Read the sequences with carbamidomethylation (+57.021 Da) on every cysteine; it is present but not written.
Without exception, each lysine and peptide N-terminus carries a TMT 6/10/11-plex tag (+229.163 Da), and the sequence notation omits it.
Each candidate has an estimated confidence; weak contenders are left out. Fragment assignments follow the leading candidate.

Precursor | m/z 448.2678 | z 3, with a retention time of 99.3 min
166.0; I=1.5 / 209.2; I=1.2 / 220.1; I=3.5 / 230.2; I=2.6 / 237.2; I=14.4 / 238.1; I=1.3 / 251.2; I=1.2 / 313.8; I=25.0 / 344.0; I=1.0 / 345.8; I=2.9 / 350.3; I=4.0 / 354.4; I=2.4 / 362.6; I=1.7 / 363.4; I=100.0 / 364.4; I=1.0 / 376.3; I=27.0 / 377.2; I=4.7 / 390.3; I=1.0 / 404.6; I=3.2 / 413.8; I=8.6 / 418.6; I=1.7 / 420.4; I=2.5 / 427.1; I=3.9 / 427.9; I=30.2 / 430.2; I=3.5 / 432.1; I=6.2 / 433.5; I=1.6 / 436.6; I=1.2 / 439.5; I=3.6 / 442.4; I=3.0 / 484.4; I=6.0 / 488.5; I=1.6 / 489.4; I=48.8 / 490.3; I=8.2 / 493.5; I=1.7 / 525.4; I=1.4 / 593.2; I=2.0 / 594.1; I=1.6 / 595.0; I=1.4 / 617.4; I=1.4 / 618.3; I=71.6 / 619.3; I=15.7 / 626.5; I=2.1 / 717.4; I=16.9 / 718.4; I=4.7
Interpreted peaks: 376.3 [y1] | 489.4 [y2] | 626.5 [y3] | 313.8 [y3^2+] | 363.4 [y4^2+] | 618.3 [b3] | 717.4 [b4] | 427.9 [b5^2+] | 484.4 [b6^2+] | 350.3 [b4-18^2+] | 442.4 [precursor-18^3+] | 377.2 [y1 isotope] | 490.3 [y2 isotope] | 619.3 [b3 isotope] | 718.4 [b4 isotope]
Likeliest peptide: CIDVHLK
P(correct): 90%
Molecular formula: C54[13C]8H105N13[15N]2O15S
Theoretical neutral mass: 1341.7844 Da
Matched intensity: 82%
Measured neutral mass: 1341.782 Da
Order not fixed by the main ion series: C1-D3

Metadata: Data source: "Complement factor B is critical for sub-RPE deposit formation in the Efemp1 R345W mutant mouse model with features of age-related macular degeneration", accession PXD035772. Organism: Mus musculus. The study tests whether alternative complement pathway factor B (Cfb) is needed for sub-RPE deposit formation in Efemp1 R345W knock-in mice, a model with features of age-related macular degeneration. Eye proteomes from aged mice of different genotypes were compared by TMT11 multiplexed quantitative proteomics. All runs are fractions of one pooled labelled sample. Digestion of the proteins employed trypsin. Acquisition details: instrument Orbitrap Fusion Lumos, fragmentation CID. Fragment masses are of low resolution, good to about 0.5 m/z.